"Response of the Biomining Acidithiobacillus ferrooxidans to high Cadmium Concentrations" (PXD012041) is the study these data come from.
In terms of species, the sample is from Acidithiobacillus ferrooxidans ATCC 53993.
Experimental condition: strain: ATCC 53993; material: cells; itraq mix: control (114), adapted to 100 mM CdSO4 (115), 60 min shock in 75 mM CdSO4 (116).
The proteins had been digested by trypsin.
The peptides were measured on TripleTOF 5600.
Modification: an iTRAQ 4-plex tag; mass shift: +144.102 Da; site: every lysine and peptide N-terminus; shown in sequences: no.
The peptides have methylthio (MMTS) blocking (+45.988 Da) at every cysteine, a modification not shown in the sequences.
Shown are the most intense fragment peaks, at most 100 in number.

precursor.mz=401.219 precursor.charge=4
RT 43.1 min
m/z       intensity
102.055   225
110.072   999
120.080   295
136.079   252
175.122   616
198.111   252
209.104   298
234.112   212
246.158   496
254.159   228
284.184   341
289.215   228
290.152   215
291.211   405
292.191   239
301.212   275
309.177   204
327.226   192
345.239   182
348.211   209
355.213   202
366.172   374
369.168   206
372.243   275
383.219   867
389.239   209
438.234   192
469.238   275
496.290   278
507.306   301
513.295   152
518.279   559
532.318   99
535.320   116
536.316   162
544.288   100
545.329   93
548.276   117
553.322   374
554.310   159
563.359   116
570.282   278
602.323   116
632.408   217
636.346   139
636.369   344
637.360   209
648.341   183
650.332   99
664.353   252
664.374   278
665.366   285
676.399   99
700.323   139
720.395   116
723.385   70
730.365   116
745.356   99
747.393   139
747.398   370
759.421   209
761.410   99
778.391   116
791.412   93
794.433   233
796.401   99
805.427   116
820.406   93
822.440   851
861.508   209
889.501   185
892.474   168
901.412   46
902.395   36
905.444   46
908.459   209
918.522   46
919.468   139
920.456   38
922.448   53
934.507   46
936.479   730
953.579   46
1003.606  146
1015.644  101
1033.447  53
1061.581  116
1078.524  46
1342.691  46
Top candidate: RAYETGNLGLHAR
Chance of being right: 0.99
Modified residues: only the fixed ones
Calculated mass: 1600.8556 Da
Intensity explained: 39%
Cleavages seen: 11 of 12
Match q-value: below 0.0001
Organism: Acidithiobacillus ferrooxidans
Identified fragments: 175.122 y1+ +R, 246.158 y2+ +A, 383.219 y3+ +H, 496.290 y4+ +L, 553.322 y5+ +G, 301.212 b1+ +R, 372.243 b2+ +A, 535.320 b3+ +Y, 664.353 b4+ +E, 822.440 b6+ +TG, 936.479 b7+ +N, 518.279 b3-NH3+, 747.393 b5-H2O+, 794.433 a6+, 102.055 E immonium, 110.072 H immonium, 136.079 Y immonium